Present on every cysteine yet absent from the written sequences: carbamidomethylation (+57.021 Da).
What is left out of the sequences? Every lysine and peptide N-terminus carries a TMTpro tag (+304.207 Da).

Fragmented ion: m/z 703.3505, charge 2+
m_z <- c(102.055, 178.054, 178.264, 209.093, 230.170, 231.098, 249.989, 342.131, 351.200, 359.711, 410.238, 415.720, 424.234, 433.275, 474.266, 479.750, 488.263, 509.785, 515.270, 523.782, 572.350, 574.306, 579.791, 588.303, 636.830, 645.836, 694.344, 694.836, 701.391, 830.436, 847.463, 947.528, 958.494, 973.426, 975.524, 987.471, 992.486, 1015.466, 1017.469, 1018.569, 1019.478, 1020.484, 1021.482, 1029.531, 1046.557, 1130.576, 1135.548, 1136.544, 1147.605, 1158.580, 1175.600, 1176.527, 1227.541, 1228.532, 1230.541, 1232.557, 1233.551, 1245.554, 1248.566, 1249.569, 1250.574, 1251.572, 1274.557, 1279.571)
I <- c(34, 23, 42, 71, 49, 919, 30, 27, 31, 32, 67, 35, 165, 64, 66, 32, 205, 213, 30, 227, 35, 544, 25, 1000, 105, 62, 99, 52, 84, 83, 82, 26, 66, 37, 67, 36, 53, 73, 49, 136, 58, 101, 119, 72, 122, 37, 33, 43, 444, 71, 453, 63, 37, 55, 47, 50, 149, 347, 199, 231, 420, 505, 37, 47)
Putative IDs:
1. QREEQAEPD | very strong
Mods: only the fixed ones
Monoisotopic mass: 1404.6806 Da
Error: +4.2 ppm
Matched intensity: 54%
Cleavages seen: 6 of 8
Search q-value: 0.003
Precursor neutral mass: 1404.686 Da
Cleavage: one end was not made by the enzyme
Residues the ladder does not order: R2-E4
Assignments: y2 = 231.10, y8 = 973.43, b1 = 433.28, b4 = 847.46, b4++ = 424.23, b5 = 975.52, b5++ = 488.26, b6 = 1046.56, b6++ = 523.78, b7 = 1175.60, b7++ = 588.30, b8++ = 636.83, y3-H2O = 342.13, b2-NH3 = 572.35, b3-NH3 = 701.39, b4-NH3 = 830.44, b4-NH3++ = 415.72, b5-NH3 = 958.49, b5-NH3++ = 479.75, b6-NH3 = 1029.53, b6-NH3++ = 515.27, b7-NH3 = 1158.58, b7-NH3++ = 579.79, a5 = 947.53, a6 = 1018.57, a7 = 1147.61, precursor-H2O++ = 694.34, precursor-NH3++ = 694.84, imm E = 102.06

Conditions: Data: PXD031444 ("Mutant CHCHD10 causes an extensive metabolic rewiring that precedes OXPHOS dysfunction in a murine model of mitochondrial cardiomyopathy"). Organism(s): Mus musculus. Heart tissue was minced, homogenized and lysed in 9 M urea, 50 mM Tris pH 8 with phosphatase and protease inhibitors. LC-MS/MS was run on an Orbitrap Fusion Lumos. Sample conditions: material: heart. The digestion used trypsin. Setup: Orbitrap Fusion Lumos, HCD.